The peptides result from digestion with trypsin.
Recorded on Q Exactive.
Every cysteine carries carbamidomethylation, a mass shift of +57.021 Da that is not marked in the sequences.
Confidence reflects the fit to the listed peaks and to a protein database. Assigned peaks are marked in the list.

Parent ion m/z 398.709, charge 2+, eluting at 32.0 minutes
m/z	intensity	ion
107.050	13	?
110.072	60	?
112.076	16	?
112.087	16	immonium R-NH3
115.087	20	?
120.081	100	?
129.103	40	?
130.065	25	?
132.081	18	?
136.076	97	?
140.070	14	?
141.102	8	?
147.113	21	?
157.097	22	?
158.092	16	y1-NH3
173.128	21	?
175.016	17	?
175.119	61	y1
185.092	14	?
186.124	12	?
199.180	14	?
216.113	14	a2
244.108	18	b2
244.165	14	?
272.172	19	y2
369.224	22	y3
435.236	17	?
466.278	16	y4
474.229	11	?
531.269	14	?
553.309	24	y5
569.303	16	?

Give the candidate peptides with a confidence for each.
GWSPPPR
Confidence: high

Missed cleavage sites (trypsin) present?
None were missed.

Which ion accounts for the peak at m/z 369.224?
The peak at m/z 369.224 comes from y3, that is, the last 3 residues (PPR), charge 1+.

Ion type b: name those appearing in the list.
b2.